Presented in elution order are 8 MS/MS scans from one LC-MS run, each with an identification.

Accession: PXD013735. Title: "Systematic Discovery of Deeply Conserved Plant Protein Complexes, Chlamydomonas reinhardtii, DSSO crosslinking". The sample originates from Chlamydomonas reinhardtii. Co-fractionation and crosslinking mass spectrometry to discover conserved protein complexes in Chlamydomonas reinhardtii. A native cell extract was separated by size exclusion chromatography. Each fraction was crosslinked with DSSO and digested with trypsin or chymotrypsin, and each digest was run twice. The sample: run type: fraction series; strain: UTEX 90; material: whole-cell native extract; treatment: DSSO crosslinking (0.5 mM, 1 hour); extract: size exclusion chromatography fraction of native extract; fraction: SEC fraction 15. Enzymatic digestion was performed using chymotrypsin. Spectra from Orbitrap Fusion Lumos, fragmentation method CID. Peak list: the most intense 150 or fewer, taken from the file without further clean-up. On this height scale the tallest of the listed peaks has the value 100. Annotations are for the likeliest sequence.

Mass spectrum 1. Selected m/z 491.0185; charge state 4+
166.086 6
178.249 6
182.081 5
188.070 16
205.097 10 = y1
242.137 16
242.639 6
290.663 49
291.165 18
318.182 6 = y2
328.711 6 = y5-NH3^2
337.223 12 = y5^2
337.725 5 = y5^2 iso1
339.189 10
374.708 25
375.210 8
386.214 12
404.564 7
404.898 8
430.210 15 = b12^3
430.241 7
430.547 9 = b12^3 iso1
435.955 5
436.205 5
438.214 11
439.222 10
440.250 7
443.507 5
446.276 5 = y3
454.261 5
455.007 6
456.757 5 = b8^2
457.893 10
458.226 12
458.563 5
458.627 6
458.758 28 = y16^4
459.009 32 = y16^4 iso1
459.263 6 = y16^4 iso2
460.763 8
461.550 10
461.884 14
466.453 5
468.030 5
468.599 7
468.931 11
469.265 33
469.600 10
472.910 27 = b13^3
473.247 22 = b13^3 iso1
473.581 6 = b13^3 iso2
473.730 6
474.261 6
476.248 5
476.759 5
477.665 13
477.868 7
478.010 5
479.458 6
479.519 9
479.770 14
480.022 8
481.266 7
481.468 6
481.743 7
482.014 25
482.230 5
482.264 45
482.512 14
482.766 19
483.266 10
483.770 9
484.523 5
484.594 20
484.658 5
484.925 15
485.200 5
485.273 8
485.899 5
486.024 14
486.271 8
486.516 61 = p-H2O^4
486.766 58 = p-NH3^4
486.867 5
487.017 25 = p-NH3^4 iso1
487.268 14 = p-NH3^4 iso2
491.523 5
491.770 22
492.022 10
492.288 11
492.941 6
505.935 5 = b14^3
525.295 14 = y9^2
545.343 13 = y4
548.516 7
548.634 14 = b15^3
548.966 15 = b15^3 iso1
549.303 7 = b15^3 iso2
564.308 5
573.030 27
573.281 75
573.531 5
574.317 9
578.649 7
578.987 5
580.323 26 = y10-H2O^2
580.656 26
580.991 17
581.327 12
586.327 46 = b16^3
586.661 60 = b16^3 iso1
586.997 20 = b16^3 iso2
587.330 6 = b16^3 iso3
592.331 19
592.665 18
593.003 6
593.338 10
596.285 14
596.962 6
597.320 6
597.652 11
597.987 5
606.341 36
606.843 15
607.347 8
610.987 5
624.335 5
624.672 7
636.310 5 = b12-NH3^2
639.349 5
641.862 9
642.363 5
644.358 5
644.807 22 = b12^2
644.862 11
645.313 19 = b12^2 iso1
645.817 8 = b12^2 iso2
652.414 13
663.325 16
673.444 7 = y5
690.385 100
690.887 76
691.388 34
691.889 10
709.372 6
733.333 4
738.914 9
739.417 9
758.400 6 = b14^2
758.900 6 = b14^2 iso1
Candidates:
1. ERAAREAKSSSDKVKLW [0.90]
Mods: none; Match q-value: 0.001

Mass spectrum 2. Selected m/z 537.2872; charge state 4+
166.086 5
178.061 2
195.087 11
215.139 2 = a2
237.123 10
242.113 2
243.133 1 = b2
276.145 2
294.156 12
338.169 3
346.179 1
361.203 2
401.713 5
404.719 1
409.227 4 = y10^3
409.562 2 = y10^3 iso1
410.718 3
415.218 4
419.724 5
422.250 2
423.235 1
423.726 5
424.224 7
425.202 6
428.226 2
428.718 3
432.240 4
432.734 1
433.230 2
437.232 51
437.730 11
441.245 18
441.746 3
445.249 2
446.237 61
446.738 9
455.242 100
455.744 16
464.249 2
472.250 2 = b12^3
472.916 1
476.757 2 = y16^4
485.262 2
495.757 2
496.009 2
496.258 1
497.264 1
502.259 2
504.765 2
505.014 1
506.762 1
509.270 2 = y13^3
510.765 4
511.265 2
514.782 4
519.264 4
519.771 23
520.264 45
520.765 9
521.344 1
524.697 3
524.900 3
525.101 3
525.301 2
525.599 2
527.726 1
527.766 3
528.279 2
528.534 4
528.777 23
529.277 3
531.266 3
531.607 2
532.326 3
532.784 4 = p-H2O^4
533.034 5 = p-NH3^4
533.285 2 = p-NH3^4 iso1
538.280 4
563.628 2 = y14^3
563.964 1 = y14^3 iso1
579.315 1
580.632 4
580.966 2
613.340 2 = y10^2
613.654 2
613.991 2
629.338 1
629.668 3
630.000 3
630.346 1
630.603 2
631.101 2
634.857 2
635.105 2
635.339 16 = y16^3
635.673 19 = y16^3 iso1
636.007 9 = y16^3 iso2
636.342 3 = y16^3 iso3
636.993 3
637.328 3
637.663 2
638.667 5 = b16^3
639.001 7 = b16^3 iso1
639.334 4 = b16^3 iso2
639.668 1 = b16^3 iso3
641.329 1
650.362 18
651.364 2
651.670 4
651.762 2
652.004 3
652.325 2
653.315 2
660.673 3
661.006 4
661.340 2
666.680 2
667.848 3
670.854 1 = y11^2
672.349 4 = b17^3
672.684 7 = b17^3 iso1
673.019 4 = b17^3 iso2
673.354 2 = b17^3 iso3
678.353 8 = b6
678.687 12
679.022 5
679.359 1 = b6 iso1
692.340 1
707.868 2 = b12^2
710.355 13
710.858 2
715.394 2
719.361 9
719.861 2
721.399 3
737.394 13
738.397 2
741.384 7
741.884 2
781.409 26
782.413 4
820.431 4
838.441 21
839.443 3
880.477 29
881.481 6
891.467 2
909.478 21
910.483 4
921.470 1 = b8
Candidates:
1. IESKYGKDIHDKNWAKTL [0.90]
Mods: none; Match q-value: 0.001

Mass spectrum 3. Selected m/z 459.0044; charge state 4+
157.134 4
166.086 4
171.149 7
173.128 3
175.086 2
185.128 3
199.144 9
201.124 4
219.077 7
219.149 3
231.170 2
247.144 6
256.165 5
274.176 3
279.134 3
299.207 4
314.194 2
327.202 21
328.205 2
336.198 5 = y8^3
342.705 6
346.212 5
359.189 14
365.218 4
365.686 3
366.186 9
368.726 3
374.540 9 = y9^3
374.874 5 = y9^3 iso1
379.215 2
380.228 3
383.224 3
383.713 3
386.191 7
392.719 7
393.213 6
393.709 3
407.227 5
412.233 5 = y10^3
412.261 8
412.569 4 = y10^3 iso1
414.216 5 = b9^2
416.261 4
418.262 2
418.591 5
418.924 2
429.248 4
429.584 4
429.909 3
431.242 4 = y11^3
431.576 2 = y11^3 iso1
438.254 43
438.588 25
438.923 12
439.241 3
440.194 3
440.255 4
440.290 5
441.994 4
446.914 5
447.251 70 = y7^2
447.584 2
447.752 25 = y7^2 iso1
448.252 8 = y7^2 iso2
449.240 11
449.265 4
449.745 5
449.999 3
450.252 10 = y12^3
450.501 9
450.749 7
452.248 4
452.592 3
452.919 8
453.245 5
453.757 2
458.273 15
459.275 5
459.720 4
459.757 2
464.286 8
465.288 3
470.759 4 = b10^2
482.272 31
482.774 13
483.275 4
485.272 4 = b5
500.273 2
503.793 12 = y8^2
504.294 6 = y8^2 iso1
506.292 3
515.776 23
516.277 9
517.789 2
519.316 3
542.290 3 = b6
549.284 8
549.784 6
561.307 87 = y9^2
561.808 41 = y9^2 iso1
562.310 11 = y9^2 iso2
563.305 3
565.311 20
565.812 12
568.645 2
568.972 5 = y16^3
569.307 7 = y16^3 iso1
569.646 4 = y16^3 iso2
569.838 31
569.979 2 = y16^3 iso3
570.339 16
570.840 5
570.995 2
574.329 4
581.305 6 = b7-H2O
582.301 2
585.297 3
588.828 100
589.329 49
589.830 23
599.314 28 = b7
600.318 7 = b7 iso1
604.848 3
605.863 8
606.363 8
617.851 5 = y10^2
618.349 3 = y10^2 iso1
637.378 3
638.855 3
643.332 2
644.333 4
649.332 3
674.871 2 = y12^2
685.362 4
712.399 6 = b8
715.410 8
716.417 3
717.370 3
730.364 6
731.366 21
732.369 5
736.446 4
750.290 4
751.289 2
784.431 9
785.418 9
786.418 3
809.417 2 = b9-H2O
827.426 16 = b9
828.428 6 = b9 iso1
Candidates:
1. KGALDGGLDIPHNEKRL [0.90]
Mods: none; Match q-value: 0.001

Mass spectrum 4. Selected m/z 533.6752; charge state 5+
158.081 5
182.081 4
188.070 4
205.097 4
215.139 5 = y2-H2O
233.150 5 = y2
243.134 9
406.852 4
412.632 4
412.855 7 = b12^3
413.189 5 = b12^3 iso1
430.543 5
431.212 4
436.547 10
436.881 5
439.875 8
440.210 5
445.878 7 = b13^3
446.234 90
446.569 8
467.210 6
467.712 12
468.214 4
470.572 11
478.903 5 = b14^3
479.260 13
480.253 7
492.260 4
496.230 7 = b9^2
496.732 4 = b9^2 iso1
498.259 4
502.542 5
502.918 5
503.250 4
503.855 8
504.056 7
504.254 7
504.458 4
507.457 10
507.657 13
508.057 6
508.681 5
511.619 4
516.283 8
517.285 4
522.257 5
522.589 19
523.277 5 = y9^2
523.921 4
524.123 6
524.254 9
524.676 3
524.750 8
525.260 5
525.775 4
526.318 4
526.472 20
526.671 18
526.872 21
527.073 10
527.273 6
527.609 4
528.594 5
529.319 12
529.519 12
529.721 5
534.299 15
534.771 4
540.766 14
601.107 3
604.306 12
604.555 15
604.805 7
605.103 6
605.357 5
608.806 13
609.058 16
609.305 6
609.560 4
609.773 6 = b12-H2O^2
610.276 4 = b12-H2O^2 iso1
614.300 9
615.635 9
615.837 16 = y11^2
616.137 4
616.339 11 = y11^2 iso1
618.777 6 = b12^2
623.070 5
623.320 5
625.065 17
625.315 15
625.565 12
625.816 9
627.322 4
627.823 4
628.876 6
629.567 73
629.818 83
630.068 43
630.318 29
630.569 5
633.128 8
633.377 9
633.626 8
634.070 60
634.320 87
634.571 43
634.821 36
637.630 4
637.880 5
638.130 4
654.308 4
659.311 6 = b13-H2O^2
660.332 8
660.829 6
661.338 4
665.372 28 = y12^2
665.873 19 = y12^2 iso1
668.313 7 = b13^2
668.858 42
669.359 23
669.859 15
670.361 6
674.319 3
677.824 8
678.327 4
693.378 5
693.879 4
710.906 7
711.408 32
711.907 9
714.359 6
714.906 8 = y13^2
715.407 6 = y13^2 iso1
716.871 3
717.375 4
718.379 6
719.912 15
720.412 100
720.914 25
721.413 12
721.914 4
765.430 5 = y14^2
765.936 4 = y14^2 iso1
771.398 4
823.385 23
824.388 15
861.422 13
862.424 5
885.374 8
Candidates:
1. RMSGGDHLHSGTVVGKLEGEREVTL [0.90]
Mods: none; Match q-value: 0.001

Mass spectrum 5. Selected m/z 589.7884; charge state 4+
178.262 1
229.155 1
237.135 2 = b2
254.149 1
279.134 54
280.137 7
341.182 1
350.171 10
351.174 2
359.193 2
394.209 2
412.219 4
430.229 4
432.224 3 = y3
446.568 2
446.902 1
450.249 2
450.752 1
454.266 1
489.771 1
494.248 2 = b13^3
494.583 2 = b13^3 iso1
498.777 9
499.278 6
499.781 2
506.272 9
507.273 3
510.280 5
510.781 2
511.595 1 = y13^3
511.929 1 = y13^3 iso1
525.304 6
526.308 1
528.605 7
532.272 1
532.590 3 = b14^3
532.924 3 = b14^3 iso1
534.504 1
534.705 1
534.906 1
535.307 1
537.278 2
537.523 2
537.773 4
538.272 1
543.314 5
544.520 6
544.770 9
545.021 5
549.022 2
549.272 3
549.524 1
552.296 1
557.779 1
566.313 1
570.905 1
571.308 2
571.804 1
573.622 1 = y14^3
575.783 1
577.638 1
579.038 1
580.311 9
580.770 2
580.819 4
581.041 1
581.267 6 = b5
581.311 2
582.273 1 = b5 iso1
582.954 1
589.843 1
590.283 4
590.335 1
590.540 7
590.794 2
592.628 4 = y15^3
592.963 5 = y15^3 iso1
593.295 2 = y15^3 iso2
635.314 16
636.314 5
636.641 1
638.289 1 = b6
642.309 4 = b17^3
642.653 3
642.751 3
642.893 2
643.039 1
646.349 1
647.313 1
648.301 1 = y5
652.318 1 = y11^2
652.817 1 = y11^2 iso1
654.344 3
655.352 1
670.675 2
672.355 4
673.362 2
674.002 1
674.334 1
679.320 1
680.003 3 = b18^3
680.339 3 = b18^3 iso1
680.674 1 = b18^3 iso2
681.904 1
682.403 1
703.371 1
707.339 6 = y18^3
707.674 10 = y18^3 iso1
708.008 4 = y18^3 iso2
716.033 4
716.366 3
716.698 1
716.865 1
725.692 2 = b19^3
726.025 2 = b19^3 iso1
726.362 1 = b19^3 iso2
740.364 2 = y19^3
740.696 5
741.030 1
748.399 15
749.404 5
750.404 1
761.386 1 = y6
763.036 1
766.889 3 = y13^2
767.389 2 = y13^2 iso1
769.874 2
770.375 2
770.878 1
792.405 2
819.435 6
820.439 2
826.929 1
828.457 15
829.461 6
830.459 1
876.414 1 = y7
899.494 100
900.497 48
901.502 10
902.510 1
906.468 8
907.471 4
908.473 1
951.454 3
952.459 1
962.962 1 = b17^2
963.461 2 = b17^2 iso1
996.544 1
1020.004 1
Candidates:
1. HVTQDGWTKVRGDDISELHY [0.90]
Mods: none; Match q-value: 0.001

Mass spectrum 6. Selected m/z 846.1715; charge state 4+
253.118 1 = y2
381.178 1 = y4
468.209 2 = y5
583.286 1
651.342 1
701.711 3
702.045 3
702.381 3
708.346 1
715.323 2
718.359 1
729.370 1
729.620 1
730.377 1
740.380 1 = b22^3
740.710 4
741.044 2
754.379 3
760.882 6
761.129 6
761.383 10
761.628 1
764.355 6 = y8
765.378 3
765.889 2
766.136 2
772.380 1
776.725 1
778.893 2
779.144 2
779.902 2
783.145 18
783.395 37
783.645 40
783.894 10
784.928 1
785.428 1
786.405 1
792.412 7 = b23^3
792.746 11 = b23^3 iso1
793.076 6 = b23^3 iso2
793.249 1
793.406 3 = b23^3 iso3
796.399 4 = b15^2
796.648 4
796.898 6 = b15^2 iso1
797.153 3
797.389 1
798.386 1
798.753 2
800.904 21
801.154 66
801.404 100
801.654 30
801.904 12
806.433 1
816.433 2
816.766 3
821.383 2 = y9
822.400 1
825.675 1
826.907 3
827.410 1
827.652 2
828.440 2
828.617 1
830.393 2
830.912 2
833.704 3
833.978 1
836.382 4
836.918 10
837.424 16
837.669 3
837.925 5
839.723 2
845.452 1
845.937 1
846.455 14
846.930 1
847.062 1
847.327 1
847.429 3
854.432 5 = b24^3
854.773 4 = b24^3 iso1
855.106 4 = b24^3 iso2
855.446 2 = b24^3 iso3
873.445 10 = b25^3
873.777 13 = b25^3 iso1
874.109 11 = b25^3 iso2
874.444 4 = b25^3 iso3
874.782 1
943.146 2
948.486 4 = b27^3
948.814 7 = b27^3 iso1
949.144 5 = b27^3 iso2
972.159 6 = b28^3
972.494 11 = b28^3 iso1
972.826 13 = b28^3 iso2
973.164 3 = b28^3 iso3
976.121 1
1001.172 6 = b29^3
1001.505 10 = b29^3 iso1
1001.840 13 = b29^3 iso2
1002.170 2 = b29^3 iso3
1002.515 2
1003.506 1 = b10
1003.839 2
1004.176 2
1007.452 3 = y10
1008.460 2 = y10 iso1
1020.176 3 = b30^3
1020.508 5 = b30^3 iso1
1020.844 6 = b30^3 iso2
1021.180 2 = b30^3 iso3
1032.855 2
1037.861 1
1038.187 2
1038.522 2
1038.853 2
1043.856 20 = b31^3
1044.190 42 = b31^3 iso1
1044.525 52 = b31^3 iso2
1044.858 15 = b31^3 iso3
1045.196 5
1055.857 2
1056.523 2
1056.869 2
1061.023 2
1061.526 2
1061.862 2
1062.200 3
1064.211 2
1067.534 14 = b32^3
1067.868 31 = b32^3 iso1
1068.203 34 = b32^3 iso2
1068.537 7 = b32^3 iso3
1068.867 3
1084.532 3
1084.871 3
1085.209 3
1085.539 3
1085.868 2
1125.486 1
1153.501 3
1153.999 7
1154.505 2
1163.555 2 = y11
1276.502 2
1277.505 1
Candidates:
1. NTASPIYKAGDVM[+15.9949]NIKSGNAAVRWGPQASGAAY [0.90]
Mods: oxidation on M13; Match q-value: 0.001

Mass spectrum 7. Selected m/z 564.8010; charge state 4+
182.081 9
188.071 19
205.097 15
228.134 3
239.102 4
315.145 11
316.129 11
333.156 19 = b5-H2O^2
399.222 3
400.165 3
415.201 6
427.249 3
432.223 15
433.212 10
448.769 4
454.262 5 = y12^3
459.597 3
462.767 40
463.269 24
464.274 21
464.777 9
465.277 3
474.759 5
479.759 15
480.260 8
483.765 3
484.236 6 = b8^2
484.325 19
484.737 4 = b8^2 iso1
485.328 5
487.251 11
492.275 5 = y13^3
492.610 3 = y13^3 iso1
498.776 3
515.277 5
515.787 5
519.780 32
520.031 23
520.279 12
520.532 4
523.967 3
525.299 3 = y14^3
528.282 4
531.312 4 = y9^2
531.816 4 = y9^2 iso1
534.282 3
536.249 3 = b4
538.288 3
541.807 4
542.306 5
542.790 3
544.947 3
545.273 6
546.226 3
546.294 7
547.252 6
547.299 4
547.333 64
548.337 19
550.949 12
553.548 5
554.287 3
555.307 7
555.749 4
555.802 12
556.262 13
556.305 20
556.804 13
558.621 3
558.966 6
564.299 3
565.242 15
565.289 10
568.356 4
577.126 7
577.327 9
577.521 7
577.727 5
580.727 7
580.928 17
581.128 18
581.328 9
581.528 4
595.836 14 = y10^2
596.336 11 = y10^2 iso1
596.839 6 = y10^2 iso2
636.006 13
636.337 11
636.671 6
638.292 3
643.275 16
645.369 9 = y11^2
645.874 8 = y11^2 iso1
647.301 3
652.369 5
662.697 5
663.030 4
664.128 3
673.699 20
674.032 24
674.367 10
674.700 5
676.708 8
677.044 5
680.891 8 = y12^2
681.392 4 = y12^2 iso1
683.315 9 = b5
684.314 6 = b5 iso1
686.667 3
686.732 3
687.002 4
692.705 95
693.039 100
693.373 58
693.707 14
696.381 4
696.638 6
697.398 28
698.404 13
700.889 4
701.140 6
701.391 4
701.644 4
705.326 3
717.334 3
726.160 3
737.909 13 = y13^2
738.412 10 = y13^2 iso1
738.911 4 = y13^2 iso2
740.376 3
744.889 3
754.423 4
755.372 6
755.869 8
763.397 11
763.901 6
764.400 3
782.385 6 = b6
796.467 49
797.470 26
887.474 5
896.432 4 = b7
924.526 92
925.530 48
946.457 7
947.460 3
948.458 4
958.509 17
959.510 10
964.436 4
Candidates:
1. RYSEFVNAVEAGKVERVRF [0.90]
Mods: none; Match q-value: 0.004

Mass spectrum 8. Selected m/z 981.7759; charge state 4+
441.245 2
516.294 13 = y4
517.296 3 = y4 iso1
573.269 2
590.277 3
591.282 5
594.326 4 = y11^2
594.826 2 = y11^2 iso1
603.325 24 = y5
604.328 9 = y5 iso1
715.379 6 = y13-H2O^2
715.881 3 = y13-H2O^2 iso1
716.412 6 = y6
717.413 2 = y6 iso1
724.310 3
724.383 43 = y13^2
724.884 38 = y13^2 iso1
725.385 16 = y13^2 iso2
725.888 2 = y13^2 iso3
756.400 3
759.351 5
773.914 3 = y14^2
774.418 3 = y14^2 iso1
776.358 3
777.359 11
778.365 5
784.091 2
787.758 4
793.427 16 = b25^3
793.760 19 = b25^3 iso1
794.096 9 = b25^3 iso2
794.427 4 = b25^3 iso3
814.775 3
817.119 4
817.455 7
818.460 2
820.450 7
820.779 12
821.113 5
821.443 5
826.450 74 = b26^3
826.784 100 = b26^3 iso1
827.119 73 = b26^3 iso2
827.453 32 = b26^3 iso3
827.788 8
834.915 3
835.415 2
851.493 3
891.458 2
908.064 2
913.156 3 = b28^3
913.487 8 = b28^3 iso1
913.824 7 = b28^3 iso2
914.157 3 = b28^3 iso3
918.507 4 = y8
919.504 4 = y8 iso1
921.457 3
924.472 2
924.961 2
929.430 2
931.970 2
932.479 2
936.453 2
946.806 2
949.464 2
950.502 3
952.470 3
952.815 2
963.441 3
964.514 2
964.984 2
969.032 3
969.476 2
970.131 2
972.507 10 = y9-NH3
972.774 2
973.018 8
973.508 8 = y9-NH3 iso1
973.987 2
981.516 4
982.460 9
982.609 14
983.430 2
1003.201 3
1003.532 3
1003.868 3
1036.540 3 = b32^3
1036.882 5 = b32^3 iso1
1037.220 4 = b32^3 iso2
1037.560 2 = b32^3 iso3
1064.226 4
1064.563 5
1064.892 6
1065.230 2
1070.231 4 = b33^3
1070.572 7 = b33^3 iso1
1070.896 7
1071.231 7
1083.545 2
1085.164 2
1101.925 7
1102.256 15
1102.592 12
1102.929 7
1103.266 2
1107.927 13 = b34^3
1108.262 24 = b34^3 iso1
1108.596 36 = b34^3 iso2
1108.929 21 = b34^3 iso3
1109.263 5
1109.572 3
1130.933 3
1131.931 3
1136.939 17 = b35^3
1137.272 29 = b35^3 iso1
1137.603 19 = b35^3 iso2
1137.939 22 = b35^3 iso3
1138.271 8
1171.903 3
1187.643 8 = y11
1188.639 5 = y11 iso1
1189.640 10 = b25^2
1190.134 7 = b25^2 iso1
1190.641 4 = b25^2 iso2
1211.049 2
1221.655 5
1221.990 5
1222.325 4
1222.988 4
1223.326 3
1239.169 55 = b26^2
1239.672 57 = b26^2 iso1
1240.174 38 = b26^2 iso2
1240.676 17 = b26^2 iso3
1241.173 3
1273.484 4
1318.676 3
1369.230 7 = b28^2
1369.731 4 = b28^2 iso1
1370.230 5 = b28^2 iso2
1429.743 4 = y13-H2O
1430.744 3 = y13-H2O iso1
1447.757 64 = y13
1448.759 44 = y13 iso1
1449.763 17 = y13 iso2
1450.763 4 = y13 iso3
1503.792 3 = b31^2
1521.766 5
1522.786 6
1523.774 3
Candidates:
1. VPGDAINVVKDQTSAKVGGVGGTNLVPYPTATTISPRPF [0.90]
Mods: none; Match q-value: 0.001